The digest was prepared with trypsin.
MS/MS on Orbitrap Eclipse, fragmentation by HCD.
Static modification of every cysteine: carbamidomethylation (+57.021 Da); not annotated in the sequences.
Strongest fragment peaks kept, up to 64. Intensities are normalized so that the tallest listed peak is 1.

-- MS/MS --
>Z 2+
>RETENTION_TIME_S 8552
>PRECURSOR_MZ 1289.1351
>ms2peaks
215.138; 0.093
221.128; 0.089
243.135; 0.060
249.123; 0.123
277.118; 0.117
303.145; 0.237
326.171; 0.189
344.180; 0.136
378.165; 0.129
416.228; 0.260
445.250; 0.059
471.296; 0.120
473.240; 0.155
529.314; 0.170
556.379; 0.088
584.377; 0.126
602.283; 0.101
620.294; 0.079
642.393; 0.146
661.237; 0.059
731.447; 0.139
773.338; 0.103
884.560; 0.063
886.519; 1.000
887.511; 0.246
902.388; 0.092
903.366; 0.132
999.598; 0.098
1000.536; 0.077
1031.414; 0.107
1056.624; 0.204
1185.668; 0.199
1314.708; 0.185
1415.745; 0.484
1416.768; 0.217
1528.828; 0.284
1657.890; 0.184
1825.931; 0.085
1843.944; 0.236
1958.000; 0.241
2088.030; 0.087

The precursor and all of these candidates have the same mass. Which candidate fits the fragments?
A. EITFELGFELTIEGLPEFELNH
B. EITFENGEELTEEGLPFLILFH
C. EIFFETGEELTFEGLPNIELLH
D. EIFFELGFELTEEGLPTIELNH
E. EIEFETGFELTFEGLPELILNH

B.

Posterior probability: 99%
Matched peaks:
y(7): 886.519
y(12): 1415.745
y(13): 1528.828
y(3): 416.228
y(17): 1958.000
y(2): 303.145
y(16): 1843.944
y(9): 1056.624
y(10): 1185.668
b(3)-H2O: 326.171
y(11): 1314.708
y(14): 1657.890
y(4): 529.314
b(4)-H2O: 473.240
y(5): 642.393
int PFLILF: 731.447
b(3): 344.180
b(8)-NH3: 903.366
int TFE: 378.165
int PFLIL: 584.377
int TF: 249.123
int LPFL: 471.296
int FE: 277.118
b(9)-H2O: 1031.414
b(7)-H2O: 773.338
b(5)-H2O: 602.283
y(8): 999.598
a(2): 215.138
b(8)-H2O: 902.388
int TF-CO: 221.128
y(16)-H2O: 1825.931
b(5): 620.294
b(2): 243.135